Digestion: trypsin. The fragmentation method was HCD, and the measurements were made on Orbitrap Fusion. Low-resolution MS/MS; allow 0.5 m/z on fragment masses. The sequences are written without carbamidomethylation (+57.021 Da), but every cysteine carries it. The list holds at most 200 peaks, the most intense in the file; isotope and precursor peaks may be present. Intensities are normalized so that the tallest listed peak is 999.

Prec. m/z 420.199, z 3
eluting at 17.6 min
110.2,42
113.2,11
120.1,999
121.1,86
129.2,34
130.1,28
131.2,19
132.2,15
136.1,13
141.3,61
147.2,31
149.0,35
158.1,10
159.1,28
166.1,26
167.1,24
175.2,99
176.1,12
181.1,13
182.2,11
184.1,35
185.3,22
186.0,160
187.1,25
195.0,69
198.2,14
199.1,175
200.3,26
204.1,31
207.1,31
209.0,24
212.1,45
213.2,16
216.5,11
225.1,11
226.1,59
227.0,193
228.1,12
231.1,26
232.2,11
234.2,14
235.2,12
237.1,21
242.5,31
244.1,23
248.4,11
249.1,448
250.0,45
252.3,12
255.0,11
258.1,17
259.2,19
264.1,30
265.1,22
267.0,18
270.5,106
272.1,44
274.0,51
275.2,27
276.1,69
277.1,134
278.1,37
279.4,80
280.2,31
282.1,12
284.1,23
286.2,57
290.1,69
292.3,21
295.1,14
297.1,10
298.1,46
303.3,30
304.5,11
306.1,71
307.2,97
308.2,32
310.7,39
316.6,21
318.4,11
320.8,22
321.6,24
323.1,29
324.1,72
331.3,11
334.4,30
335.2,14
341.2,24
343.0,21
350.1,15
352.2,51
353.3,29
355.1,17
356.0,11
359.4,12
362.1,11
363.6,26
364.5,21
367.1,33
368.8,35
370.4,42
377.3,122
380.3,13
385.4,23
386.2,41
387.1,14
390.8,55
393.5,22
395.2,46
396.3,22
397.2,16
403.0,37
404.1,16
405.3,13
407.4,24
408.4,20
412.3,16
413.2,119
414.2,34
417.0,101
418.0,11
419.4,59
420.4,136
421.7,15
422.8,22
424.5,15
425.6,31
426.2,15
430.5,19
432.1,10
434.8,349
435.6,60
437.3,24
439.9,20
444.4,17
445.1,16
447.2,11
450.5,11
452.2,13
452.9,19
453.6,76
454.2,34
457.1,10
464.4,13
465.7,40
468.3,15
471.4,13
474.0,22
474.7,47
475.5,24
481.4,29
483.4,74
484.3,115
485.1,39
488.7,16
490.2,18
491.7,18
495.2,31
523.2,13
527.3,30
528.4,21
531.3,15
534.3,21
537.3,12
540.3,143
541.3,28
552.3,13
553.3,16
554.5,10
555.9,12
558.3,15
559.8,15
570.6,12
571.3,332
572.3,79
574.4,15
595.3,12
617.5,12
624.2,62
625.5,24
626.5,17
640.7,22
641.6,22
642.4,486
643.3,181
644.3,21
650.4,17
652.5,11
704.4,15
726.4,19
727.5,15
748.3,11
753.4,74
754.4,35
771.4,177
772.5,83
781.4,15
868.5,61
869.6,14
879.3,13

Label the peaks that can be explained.
y1 175.2, y3 413.2, y4 484.3, y5 571.3, y6 642.4, y7 771.4, y8 868.5, y8++ 434.8, b2 277.1, y7-H2O++ 377.3, a2 249.1, F immonium 120.1, y3 iso1 414.2, y4 iso1 485.1, y5 iso1 572.3, y6 iso1 643.3, y7 iso1 772.5, y8 iso1 869.6

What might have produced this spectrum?
FENPEASAHTR
Est. probability: 99%
Alternative assignments: none close